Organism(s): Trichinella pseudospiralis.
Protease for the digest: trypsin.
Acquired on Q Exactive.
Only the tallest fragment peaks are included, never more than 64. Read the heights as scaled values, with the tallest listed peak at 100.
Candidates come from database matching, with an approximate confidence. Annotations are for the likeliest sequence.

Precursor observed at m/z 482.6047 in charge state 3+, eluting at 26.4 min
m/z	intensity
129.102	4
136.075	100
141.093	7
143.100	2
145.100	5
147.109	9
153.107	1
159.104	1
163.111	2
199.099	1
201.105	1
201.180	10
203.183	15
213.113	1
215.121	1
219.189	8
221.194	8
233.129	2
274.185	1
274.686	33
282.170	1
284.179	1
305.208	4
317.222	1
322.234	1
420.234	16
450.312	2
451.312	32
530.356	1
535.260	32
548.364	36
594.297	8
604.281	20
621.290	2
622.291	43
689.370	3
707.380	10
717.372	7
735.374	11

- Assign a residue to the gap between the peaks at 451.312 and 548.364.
  The observed gap, 97.052, agrees with the residue mass of proline (P), 97.053.

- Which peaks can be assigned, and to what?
  imm(Y)	136.075
y2++	274.686
tag ion	305.208
b1+	420.234
y1+	451.312
y2-H2O+	530.356
b2+	535.260
y2+	548.364
a3+	594.297
b3-H2O+	604.281
b3+	622.291
a4+	707.380
b4+	735.374

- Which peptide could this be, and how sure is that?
  [iTRAQ8plex]-DDSIYPK[iTRAQ8plex], firm

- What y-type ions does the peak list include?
  y1 and y2.

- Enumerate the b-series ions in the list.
  b1, b2, b3 and b4.

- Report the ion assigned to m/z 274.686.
  Ion y2++ is the peak at m/z 274.686: the last 2 residues (PK), charge 2+.

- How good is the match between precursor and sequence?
  Calculated m/z: 482.6080; error: -6.9 ppm.